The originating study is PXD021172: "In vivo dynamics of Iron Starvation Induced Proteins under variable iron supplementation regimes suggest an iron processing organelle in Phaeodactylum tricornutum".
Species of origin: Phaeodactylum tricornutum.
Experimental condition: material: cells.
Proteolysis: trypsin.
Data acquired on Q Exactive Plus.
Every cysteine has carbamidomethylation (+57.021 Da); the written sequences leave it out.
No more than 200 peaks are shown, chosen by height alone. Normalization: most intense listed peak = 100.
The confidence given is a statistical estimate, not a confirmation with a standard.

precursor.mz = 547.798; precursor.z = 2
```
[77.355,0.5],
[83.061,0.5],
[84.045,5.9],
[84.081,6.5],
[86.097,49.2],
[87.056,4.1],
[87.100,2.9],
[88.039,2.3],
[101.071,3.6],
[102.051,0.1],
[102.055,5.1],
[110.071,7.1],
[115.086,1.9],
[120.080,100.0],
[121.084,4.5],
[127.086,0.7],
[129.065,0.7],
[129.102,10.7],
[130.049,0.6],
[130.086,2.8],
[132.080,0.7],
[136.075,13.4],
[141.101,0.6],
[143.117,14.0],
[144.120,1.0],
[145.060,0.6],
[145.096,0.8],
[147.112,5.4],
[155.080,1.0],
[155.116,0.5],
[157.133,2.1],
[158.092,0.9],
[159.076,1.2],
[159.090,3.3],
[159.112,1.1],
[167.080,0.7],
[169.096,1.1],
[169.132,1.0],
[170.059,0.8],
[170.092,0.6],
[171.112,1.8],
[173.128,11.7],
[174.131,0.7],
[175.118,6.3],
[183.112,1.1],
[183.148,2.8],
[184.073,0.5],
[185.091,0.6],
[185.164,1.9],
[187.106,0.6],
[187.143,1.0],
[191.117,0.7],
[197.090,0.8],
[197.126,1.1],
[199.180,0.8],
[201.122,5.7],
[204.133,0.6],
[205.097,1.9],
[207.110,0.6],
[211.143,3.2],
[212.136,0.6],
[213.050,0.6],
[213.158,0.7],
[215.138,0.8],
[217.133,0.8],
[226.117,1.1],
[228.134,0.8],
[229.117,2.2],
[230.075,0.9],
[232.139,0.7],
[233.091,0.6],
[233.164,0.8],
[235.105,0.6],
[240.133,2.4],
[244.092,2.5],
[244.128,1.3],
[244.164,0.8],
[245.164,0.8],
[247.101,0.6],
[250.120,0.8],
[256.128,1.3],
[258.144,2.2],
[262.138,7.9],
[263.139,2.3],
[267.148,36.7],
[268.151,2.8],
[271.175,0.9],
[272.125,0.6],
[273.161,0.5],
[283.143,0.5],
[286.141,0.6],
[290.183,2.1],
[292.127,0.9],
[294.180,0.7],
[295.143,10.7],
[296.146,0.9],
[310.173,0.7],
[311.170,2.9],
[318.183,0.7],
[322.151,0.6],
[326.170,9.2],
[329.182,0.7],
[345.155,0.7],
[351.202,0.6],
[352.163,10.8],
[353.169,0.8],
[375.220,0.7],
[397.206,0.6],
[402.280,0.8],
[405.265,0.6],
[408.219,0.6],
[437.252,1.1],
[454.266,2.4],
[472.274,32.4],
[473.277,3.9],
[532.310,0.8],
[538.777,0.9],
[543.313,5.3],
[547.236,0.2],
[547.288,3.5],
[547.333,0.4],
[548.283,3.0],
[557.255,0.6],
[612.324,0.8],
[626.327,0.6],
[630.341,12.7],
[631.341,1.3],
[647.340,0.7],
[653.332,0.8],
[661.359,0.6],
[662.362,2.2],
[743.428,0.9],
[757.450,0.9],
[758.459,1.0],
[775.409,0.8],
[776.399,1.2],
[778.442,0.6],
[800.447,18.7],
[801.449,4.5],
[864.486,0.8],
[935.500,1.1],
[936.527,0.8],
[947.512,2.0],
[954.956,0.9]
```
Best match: FFGISAPLDK, 0.99
PTMs: none | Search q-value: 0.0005 | Taxon: Phaeodactylum tricornutum | Precursor neutral mass: 1093.581 Da | Order not fixed by the main ion series: none
Identified fragments:
y1 147.112
y2 262.138
y3 375.220
y4 472.274
y5 543.313
y6 630.341
y7 743.428
y8 800.447
y9 947.512
b2 295.143
b3 352.163
y1-18 129.102
y1-17 130.086
y2-18 244.128
y4-18 454.266
y6-18 612.324
a2 267.148
internal AP-28 141.101
internal GI-28 143.117
internal SA 159.076
internal AP 169.096
internal GI 171.112
internal IS-28 173.128
internal IS-18 183.112
internal PL-28 183.148
internal IS 201.122
internal FG 205.097
internal PL 211.143
internal LD 229.117
internal GIS-18 240.133
internal SAP 256.128
internal GIS 258.144
internal PLD 326.170
internal GISA 329.182
internal APLD 397.206
imm K-17 84.081
imm L/I 86.097
imm D 88.039
imm F 120.080
imm L/I+i 87.100
imm F+i 121.084
internal GI-28+i 144.120
internal IS-28+i 174.131
y2+i 263.139
a2+i 268.151
b2+i 296.146
b3+i 353.169
y4+i 473.277
y6+i 631.341
y8+i 801.449